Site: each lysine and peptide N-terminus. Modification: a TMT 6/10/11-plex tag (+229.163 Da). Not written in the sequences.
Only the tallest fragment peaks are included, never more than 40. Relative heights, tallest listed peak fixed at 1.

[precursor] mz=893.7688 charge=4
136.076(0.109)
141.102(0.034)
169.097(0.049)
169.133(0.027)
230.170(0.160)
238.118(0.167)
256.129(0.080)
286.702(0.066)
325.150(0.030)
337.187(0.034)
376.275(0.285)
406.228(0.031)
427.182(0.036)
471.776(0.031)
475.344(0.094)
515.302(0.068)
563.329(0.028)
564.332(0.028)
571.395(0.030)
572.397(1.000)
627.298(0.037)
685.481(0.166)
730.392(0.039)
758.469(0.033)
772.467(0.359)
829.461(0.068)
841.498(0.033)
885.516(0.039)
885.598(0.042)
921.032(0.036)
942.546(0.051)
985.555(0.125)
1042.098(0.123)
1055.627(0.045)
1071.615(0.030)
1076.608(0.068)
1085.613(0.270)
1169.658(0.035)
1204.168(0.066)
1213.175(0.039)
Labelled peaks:
- y1+, 376.275
- y2+, 475.344
- y3+, 572.397
- y3++, 286.702
- y4+, 685.481
- y6+, 885.598
- b3+, 515.302
- b5+, 730.392
- b6+, 829.461
- b7+, 942.546
- b8+, 1055.627
- b10++, 772.467
- b12++, 885.516
- b13++, 921.032
- b14++, 985.555
- b15++, 1042.098
- b16++, 1085.613
- b18++, 1169.658
- b19++, 1213.175
- b16-H2O++, 1076.608
- b19-H2O++, 1204.168
- int. PA-CO, 141.102
- int. PA, 169.097
- int. SPA-H2O, 238.118
- int. SPA, 256.129
- int. PEAE, 427.182
- int. PEAELS, 627.298
- Imm-Y, 136.076
- cleaved tag, 230.170
Call: AVDQSVLLMKPEAELSPASVYSLLPVK
Reliability: very strong
PTMs: only the fixed ones
Molecular formula: C155[13C]12H278N33[15N]3O46S
Matched intensity: 92%
Bond coverage: 18 of 26
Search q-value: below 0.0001
Protein: Alpha-2-macroglobulin (A2M, F6RI47)
Taxon: Equus caballus
Measured neutral mass: 3571.046 Da
Order not fixed by the main ion series: A1-D3, Q4-S5, M9-K10, P11-E12, P17-A18, V20-Y21, S22-L23

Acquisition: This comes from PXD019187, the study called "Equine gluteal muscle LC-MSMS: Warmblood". The biological material was derived from Equus caballus. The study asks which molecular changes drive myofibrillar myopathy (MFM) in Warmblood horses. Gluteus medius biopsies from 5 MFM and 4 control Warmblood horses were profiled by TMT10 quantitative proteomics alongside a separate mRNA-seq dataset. Sample conditions: strain: Warmblood; material: gluteus medius muscle; mixed groups: myofibrillar myopathy and control horses in one TMT10 set; extract: RIPA buffer protein extract, tryptic peptides. The protease here was trypsin. The data come from Q Exactive HF.